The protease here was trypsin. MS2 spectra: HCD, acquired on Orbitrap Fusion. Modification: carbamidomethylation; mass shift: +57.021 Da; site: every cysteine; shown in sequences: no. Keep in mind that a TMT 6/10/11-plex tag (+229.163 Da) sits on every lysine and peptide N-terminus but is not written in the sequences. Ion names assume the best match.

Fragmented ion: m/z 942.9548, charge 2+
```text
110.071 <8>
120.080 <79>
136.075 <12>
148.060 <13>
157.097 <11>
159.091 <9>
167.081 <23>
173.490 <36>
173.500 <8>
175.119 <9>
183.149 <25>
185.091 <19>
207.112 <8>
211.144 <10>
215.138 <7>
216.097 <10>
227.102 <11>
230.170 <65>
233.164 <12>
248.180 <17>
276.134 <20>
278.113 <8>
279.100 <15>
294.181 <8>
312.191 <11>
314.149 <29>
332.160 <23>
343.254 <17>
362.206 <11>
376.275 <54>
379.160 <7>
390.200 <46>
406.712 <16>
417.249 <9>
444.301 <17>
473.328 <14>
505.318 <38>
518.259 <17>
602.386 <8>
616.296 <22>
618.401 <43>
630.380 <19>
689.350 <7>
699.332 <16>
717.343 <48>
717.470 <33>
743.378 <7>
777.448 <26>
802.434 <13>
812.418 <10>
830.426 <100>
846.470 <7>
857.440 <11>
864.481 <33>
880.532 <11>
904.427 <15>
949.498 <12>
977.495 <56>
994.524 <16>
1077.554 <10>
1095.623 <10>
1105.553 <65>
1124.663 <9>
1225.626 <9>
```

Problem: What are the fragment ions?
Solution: 148.060 y1 +E | 279.100 y2 +M | 390.200 b1 +C | 616.296 b3 +PE | 717.343 b4 +T | 830.426 b5 +L | 977.495 b6 +F | 1105.553 b7 +Q | 699.332 b4-H2O | 812.418 b5-H2O | 362.206 a1 | 689.350 a4 | 802.434 a5 | 949.498 a6 | 1077.554 a7 | 314.149 internal PSF-H2O | 332.160 internal PSF | 120.080 immonium F | 230.170 tag ion

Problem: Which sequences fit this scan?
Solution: CPETLFQPSFIGME
Confidence: confident, 99%

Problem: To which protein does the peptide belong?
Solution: Actin, alpha skeletal muscle (ACTA1, P68137), residues 259 to 272; number of other genes with the same peptide: 15.

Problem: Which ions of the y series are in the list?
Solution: y1 and y2.

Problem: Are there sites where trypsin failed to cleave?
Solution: Zero.

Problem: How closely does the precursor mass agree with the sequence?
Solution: Computed m/z 942.9573, giving -2.7 ppm error.